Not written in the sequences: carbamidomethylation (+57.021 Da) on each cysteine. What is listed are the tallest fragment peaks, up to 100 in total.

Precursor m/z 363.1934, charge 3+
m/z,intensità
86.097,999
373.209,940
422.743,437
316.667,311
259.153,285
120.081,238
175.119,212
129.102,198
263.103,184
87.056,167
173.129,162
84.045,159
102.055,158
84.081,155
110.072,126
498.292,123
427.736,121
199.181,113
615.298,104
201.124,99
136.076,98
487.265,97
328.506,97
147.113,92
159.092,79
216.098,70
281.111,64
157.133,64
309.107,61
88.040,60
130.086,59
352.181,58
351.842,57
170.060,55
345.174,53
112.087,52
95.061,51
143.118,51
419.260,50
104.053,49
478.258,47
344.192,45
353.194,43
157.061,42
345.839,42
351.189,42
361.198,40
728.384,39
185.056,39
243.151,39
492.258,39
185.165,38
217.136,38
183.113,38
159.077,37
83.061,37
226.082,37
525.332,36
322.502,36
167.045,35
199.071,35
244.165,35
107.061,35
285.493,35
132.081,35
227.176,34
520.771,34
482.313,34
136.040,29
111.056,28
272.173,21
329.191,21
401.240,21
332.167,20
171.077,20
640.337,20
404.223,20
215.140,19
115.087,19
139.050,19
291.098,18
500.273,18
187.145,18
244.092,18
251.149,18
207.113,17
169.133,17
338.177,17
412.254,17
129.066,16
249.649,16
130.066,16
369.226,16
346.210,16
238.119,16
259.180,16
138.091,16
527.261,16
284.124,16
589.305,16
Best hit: NEVLDRWR
Probability correct: 99%
Alternative assignments: none found
Mods: none
Calculated monoisotopic mass: 1086.5570 Da
Error: +1.2 ppm
Cleavages seen: 7 of 7
Precursor neutral mass: 1086.558 Da
Order not fixed by the main ion series: none
Peaks accounted for: y1 +R (175.119), y2 +W (361.198), y3(2+) +R (259.153), y4(2+) +D (316.667), y5(2+) +L (373.209), y6(2+) +V (422.743), y7(2+) +E (487.265), b2 +NE (244.092), y3-NH3 (500.273), y4-NH3 (615.298), y5-NH3 (728.384), y7-H2O(2+) (478.258), b2-H2O (226.082), a1 (87.056), a2 (216.098), imm(E-H2O) (84.045), imm(L/I) (86.097), imm(D) (88.040), imm(E) (102.055), imm(R-NH3) (112.087), imm(W) (159.092)

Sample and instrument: Species listed for the study: Homo sapiens and Mus musculus. Sample conditions: strain: hiPSC-derived induced neurons; material: induced neurons; time: 3 weeks; extract: postsynaptic density fraction. Cleavage enzyme: trypsin. Precursors were fragmented using HCD; instrument: Q Exactive.